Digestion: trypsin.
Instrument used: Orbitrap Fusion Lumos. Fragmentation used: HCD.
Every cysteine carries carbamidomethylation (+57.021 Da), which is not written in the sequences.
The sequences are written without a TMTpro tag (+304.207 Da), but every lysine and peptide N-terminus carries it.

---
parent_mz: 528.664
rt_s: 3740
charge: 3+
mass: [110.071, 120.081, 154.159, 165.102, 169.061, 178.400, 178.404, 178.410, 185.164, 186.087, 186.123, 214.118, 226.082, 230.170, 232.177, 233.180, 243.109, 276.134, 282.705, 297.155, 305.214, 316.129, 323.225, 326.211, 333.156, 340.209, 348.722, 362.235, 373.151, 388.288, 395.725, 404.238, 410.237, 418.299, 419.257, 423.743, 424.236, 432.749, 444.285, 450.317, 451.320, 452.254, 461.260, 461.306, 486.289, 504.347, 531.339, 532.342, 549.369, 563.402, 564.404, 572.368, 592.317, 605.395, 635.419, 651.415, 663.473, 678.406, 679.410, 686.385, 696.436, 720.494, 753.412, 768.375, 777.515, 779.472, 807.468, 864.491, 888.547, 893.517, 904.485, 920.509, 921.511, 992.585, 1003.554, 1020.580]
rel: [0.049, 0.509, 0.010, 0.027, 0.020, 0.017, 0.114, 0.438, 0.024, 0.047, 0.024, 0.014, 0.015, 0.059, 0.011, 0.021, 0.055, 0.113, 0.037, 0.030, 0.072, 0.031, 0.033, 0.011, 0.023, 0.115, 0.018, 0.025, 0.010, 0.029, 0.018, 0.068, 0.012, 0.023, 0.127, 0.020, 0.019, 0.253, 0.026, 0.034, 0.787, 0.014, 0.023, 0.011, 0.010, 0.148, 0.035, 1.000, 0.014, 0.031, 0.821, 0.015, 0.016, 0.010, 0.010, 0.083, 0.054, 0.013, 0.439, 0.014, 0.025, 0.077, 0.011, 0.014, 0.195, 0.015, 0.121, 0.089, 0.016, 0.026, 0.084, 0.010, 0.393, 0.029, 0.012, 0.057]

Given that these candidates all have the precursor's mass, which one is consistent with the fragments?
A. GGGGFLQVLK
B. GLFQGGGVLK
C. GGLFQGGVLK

Answer: C, GGLFQGGVLK. Series b and y, matched ions: 8 for A, 11 for B and 14 for C.

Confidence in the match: secure
Annotated peaks:
120.081  Imm-F
186.087  internal QG
214.118  internal GGV
243.109  internal QGG
276.134  internal FQ
282.705  y2++
305.214  cleaved tag
333.156  internal FQG
362.235  b1+
419.257  b2+
451.320  y1+
504.347  a3+
532.342  b3+
564.404  y2+
651.415  a4+
663.473  y3+
679.410  b4+
720.494  y4+
777.515  y5+
779.472  a5+
807.468  b5+
864.491  b6+
888.547  y6-NH3+
893.517  a7+
904.485  b7-NH3+
921.511  b7+
992.585  a8+
1003.554  b8-NH3+
1020.580  b8+